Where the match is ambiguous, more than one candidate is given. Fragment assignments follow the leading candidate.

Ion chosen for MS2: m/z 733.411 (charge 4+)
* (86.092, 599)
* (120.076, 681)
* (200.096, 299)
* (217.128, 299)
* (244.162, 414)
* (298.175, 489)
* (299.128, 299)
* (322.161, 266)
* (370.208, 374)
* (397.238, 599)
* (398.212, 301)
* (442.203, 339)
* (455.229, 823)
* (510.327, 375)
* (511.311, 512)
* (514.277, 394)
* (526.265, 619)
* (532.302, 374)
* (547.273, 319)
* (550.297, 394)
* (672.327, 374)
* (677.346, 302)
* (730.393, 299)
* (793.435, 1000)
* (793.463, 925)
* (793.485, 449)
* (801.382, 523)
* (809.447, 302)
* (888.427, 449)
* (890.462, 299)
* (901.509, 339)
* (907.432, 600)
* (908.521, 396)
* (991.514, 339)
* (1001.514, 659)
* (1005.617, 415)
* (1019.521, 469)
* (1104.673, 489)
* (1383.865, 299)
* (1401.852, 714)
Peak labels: 244.162 [y2] | 298.175 [y8^3] | 397.238 [y7^2] | 455.229 [b4-H2O] | 510.327 [internal-PSLVL] | 526.265 [b5-H2O] | 550.297 [internal-PLHTT] | 672.327 [b6] | 793.463 [y7] | 801.382 [b7-H2O] | 888.427 [b8-H2O] | 1001.514 [b9-H2O] | 1005.617 [y9] | 1019.521 [b9] | 1104.673 [y10] | 1401.852 [y13]
Match: EPFVAQFSLPSNVLPSLVLVPLHTTPK (90%)
Molecular formula: C139H220N32O37
Explained intensity: 47%
Bonds covered: 8 of 26
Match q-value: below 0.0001
Protein match: Deoxyribonuclease-1-like 1 (DNASE1L1, P49184)
Taxon: Homo sapiens

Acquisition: The specimen is from Homo sapiens. The enzyme used for digestion was trypsin. Source instrument: TripleTOF 5600.